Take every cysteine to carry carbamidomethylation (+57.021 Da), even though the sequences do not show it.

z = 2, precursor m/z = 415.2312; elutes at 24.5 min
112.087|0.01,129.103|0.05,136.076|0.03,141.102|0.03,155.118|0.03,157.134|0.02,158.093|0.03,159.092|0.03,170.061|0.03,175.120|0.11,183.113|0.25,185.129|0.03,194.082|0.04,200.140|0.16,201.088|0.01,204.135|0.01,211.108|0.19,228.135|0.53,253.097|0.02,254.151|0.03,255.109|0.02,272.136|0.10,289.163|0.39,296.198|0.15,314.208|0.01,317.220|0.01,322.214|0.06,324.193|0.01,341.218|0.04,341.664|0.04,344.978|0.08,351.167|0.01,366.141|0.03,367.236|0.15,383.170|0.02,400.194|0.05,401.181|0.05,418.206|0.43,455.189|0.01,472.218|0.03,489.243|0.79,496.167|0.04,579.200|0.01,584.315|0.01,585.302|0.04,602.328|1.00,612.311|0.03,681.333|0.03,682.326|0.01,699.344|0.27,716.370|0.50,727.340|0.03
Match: LNLAENR [99%]
Modifications: none
Chemical formula: C34H60N12O12
Calculated mass: 828.4454 Da
Error: +3.0 ppm
Matched intensity: 79%
Protein: Transforming growth factor beta activator LRRC32 (LRRC32, Q14392)
What each peak is:
112.087|0.01 "imm(R-NH3)",129.103|0.05 "?",136.076|0.03 "?",141.102|0.03 "?",155.118|0.03 "?",157.134|0.02 "int(LA-CO)",158.093|0.03 "y1-NH3",159.092|0.03 "?",170.061|0.03 "?",175.120|0.11 "y1",183.113|0.25 "?",185.129|0.03 "int(LA)",194.082|0.04 "?",200.140|0.16 "a2",201.088|0.01 "int(AE)",204.135|0.01 "?",211.108|0.19 "b2-NH3",228.135|0.53 "b2",253.097|0.02 "?",254.151|0.03 "?",255.109|0.02 "?",272.136|0.10 "y2-NH3",289.163|0.39 "y2",296.198|0.15 "?",314.208|0.01 "?",317.220|0.01 "?",322.214|0.06 "?",324.193|0.01 "b3-NH3",341.218|0.04 "b3",341.664|0.04 "?",344.978|0.08 "?",351.167|0.01 "?",366.141|0.03 "?",367.236|0.15 "?",383.170|0.02 "?",400.194|0.05 "y3-H2O",401.181|0.05 "y3-NH3",418.206|0.43 "y3",455.189|0.01 "?",472.218|0.03 "y4-NH3",489.243|0.79 "y4",496.167|0.04 "?",579.200|0.01 "?",584.315|0.01 "y5-H2O",585.302|0.04 "y5-NH3",602.328|1.00 "y5",612.311|0.03 "?",681.333|0.03 "?",682.326|0.01 "?",699.344|0.27 "y6-NH3",716.370|0.50 "y6",727.340|0.03 "?"

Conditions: The sample analysed here came from Homo sapiens. The protease used was trypsin. How were the ions fragmented? By HCD.